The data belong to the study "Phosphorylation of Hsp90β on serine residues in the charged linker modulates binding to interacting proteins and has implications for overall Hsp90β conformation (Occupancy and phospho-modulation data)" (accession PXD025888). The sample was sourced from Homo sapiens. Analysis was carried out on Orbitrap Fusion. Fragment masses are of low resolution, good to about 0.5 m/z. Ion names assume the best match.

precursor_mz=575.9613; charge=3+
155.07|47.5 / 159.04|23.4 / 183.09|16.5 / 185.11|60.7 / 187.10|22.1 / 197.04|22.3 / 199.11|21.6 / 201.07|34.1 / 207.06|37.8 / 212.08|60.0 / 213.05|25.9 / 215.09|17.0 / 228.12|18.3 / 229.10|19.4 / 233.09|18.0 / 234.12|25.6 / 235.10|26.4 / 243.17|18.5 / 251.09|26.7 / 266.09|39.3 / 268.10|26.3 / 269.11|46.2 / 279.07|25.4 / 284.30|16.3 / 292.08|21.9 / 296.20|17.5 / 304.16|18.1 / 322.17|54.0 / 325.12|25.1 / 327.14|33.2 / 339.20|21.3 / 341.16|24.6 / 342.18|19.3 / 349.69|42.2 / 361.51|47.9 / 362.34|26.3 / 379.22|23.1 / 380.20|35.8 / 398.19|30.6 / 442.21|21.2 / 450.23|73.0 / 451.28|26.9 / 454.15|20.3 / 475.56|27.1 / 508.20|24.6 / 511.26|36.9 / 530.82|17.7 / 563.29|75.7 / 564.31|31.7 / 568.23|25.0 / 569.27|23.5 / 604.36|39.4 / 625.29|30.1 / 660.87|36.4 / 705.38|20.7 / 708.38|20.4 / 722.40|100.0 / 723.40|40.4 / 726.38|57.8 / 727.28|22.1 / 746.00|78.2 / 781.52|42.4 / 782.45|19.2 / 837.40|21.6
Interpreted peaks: 155.07 y1, 185.11 b2, 251.09 y2-H2O, 269.11 y2, 304.16 b3-H2O, 322.17 b3, 398.19 y3, 450.23 b4, 451.28 b4 isotope, 511.26 y4, 563.29 b5, 564.31 b5 isotope, 625.29 y5, 705.38 y6-NH3, 708.38 b6-H2O, 722.40 y6, 723.40 y6 isotope, 726.38 b6, 727.28 b6 isotope, 837.40 y7
Suggested sequence: ALHQLYYDPNIENK[+8.0142], 0.99
Elemental formula: C72[13C]6H116N18[15N]2O24
Mass error: +0.4 ppm
Bonds covered: 12 of 13
Source protein: Importin-13 (IPO13, O94829)
Species: Homo sapiens
Measured neutral mass: 1724.862 Da
Order not shown by the fragments: A1-L2